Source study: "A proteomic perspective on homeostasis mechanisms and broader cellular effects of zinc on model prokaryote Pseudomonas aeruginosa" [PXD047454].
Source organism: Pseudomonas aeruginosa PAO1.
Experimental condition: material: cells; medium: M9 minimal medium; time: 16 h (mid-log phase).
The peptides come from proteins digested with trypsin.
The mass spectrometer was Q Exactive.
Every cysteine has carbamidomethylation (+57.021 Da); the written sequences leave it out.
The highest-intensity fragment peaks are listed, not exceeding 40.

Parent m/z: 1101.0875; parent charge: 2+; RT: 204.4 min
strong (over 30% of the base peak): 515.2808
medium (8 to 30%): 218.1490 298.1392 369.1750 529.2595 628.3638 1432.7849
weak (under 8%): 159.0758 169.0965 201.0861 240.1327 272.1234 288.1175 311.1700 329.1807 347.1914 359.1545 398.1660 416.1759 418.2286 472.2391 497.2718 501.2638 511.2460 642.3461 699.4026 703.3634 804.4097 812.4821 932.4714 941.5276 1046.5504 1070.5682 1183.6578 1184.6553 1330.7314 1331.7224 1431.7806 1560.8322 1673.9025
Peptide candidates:
1. GISAEALQTFIEELAIPAEAK (prob. 99%)
PTMs: none | Chemical formula: C99H161N23O33 | Calculated mass: 2200.1627 Da | Mass error: -1.0 ppm | Intensity explained: 87% | Bond coverage: 15 of 20 | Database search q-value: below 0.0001 | Protein's organism: Pseudomonas aeruginosa | Residues whose order the peaks leave open: G1-A4, E5-A6, A20-K21
Marked peaks:
m/z 218.1490: y2
m/z 347.1914: y3
m/z 418.2286: y4
m/z 515.2808: y5
m/z 628.3638: y6
m/z 699.4026: y7
m/z 812.4821: y8
m/z 941.5276: y9
m/z 1070.5682: y10
m/z 1183.6578: y11
m/z 1330.7314: y12
m/z 1431.7806: y13
m/z 329.1807: b4
m/z 529.2595: b6
m/z 642.3461: b7
m/z 497.2718: y5-H2O
m/z 240.1327: b3-H2O
m/z 311.1700: b4-H2O
m/z 511.2460: b6-H2O
m/z 501.2638: a6
m/z 159.0758: internal SA
m/z 169.0965: internal PA
m/z 201.0861: internal AE
m/z 272.1234: internal AEA
m/z 288.1175: internal SAE
m/z 298.1392: internal PAE
m/z 359.1545: internal SAEA
m/z 369.1750: internal PAEA
m/z 1184.6553: y11 isotope
m/z 1432.7849: y13 isotope